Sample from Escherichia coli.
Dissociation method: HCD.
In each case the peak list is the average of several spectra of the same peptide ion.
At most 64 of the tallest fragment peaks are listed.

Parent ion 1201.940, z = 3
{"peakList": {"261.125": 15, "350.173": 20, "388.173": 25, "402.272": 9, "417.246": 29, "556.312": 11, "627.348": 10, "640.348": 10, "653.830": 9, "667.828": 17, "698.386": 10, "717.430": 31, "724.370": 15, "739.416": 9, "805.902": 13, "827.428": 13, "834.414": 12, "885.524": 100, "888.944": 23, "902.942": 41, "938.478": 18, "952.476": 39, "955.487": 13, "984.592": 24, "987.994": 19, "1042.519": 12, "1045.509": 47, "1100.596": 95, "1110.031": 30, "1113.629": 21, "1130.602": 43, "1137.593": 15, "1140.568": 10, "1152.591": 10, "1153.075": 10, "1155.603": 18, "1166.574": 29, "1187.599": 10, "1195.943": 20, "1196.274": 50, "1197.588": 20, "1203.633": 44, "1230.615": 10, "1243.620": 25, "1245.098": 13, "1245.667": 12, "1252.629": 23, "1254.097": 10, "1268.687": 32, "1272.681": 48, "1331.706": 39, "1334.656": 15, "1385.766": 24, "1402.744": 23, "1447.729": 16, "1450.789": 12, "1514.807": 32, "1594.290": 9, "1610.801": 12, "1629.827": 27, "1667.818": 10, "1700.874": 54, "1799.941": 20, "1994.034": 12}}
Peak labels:
mz,ion
417.246,y3
1100.596,y10
1272.681,y12
1385.766,y13
1514.807,y14
1629.827,y15
1700.874,y16
1799.941,y17
1994.034,y19
1140.568,b9
1197.588,b10
1334.656,b11
667.828,b11 2+
1447.729,b12
724.370,b12 2+
1610.801,b13
805.902,b13 2+
1667.818,b14
834.414,b14 2+
902.942,b15 2+
952.476,b16 2+
987.994,b17 2+
1045.509,b18 2+
1110.031,b19 2+
1166.574,b20 2+
1594.290,b29 2+
627.348,y5-H2O
1243.620,b22-H2O 2+
1195.943,precursor-H2O 3+
1196.274,precursor-NH3 3+
Shortlist: {"HMRELLTQMGHLYGHVADELATPSSAILDIER": 0.90}
Modified residues: none
Formula: C156H251N45O49S2
Backbone bonds with an ion: 14 of 31
Protein: Aspartate-semialdehyde dehydrogenase (asd, P0A9Q9)
Position in protein: 171-202
Protein's organism: Escherichia coli